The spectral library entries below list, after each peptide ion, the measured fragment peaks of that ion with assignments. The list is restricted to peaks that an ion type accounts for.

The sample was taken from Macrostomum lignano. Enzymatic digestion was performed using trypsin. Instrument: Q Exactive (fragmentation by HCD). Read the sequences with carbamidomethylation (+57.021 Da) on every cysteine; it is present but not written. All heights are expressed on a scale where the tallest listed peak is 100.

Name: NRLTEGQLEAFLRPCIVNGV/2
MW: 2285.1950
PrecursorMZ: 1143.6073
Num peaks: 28
120.0812 20 F immonium
254.1253 44 b2-NH3
271.1519 23 b2
288.1202 7 internal TEG
367.2090 11 b3-NH3
371.1749 22 internal PCI
470.2446 12 internal PCIV
586.3318 11 a5
614.3269 51 b5
671.3491 6 b6
758.3867 8 y7
764.9152 24 b13++
799.4063 8 b7
950.0018 9 b16++
999.5337 35 b17++
1008.5418 42 y18++
1041.5338 22 b9
1048.0411 7 b18-NH3++
1094.5693 66 b10-H2O
1112.5759 8 b10
1135.0950 54 prec-NH3++
1135.5906 100 prec-NH3++ 13C
1245.6732 10 y11
1246.6750 15 y11 13C
1372.7262 7 b12
1511.7939 18 b13-NH3
1672.8839 8 y15
1673.8827 15 y15 13C
Confidence: confident

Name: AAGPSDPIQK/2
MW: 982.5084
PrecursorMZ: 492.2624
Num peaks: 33
101.0715 14 Q immonium
115.0870 68 a2
127.0868 55 internal GP-CO
129.0660 8 internal AG
129.1024 53 y1-H2O
130.0864 21 y1-NH3
143.0816 55 b2
147.1129 37 y1
155.0816 41 internal GP
157.0974 7 internal PS-CO
183.1494 10 internal PI-CO
185.0924 10 internal PS
200.1031 15 b3
211.1443 7 internal PI
226.1186 5 internal AGP
242.1136 8 internal GPS
257.1610 18 y2-H2O
258.1451 27 y2-NH3
275.1716 24 y2
282.1086 5 internal PSD-H2O
300.1191 18 internal PSD
339.2029 21 internal PIQ
357.1406 19 internal GPSD
388.2554 4 y3
392.7138 76 y7++
412.2196 9 y8-H2O++
421.2245 13 y8++
485.3086 100 y4
510.2557 5 internal PSDPI
600.3356 17 y5
687.3680 52 y6
784.4213 15 y7
841.4420 30 y8
Confidence: confident

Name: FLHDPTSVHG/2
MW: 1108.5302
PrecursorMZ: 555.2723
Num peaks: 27
110.0718 100 H immonium
120.0812 24 F immonium
171.1127 2 internal PT-CO
195.0875 3 y2-H2O
199.1075 2 internal PT
213.0987 46 y2
225.0975 2 internal HD-CO
233.1651 11 a2
237.1349 2 internal VH
251.1499 4 internal LH
253.0934 38 internal HD
268.1296 3 internal PTS-H2O
286.1398 2 internal PTS
312.1667 3 y3
366.1767 4 internal LHD
380.2067 5 b3-H2O
398.2185 8 b3
399.1975 3 y4
425.1961 12 y8++
500.2455 2 y5
513.2452 9 b4
522.2660 4 internal PTSVH
597.3001 23 y6
712.3236 5 y7
780.3697 2 b7-H2O
849.3801 4 y8
897.4402 3 b8
Confidence: confident

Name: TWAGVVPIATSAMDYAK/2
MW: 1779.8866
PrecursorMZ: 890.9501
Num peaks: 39
129.0660 30 internal AG
129.1024 13 y1-H2O
147.1126 7 y1
159.0917 35 W immonium
183.1492 31 internal PI-CO
200.1393 12 y2-H2O
211.1445 21 internal PI
218.1508 7 y2
228.1343 29 internal AGV
258.1237 17 internal WA
260.1396 100 a2
270.1239 25 b2-H2O
282.1815 26 internal PIA
288.1345 100 b2
315.1455 26 internal WAG
327.2020 12 internal AGVV
341.1602 8 b3-H2O
359.1708 20 b3
381.2129 19 y3
383.2290 21 internal PIAT
398.1817 20 b4-H2O
414.2136 12 internal WAGV
416.1929 35 b4
487.2661 38 a5
496.2403 15 y4
497.2512 47 b5-H2O
515.2621 25 b5
541.2969 8 internal PIATSA
584.2889 10 y11++
596.3170 18 b6-H2O
624.8194 39 y12-H2O++
627.2826 20 y5
698.3179 14 y6
785.3512 18 y7
886.3997 16 y8
957.4343 25 y9
1149.5532 7 y11-H2O
1167.5726 85 y11
1266.6417 16 y12
Confidence: confident